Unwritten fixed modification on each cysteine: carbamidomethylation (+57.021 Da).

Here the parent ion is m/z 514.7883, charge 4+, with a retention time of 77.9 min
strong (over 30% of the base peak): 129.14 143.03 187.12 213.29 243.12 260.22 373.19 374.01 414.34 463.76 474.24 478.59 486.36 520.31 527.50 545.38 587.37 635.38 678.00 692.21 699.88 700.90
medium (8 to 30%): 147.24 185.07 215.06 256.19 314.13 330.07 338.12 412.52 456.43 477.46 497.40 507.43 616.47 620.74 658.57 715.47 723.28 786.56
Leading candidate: KLGWDKDLTPDELATILK, probability 0.99
Theoretical neutral mass: 2055.1252 Da
Cleavages seen: 9 of 17
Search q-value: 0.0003
Measured neutral mass: 2055.124 Da
Order not fixed by the main ion series: K1-W4, K6-D11
Annotated peaks: y1-H2O (129.14), y1 (147.24), y3++ (187.12), b4++ or y2-NH3 (243.12), y2 (260.22), y3 (373.19), y4-H2O (456.43), y4 (474.24), y13+++ (486.36), y5 (545.38), b11++ (635.38), y6 (658.57), b12++ (699.88), y14++ (786.56)

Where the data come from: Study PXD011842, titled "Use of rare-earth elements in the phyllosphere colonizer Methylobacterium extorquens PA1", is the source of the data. The analysed material came from Methylorubrum extorquens PA1. Experimental condition: strain: PA1; material: bacterial cells. The digest was prepared with trypsin. For these measurements the instrument was Orbitrap Fusion and fragmentation was done by HCD. MS2 resolution: low (0.5 m/z tolerance).